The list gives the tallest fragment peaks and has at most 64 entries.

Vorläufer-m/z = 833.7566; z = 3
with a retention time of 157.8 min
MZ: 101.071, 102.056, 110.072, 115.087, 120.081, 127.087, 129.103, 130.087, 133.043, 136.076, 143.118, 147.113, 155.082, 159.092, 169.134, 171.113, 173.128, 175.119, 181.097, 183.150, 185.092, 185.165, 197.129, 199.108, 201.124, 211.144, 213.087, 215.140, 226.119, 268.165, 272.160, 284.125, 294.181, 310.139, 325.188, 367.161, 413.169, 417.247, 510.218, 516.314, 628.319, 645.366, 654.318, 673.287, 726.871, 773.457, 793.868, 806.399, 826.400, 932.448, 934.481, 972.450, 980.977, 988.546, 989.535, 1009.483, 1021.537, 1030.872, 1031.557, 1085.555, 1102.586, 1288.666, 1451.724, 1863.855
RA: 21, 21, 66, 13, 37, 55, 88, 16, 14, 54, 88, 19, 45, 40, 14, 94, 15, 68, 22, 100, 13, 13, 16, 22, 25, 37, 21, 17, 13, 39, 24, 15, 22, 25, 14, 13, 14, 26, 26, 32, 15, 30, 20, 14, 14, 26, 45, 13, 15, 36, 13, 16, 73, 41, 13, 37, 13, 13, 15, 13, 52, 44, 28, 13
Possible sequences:
  AVTPLGPPDAEYWNSQKEVLER (confidence 99%)
Modified residues: none | Molecular formula: C112H171N29O36 | Theoretical neutral mass: 2498.2442 Da | Protein match: HLA class II histocompatibility antigen, DQ beta 1 chain (HLA-DQB1, P01920) | Residues: 81-102 | Measured neutral mass: 2498.248 Da
Annotation: 101.07 is imm. Q, 102.06 is imm. E, 127.09 is internal GP-28, 136.08 is imm. Y, 143.12 is a2, 155.08 is internal GP, 159.09 is imm. W, 171.11 is b2, 173.13 is internal VT-28, 175.12 is y1, 181.10 is internal TP-18, 183.15 is internal PL-28, 185.09 is internal PD-28, 199.11 is internal TP, 201.12 is internal VT, 211.14 is internal PL, 213.09 is internal PD, 268.17 is internal PLG, 272.16 is b3, 284.13 is internal PDA, 310.14 is internal PPD, 367.16 is internal GPPD, 413.17 is internal PDAE, 417.25 is y3, 510.22 is internal PPDAE, 516.31 is y4, 645.37 is y5, 673.29 is internal PPDAEY, 773.46 is y6, 826.40 is y13^2, 932.45 is y15^2, 972.45 is y16-17^2, 980.98 is y16^2, 988.55 is y8, 1009.48 is y17^2, 1085.56 is y9-17, 1102.59 is y9, 1288.67 is y10, 1451.72 is y11

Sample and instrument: Derived from Homo sapiens. Experimental condition: material: peripheral blood mononuclear cells; treatment: inflammatory stimulation; extract: cytoplasmic protein fraction; method: Q Exactive, shotgun LC-MS/MS. Proteins were proteolysed with trypsin. Fragmentation by HCD.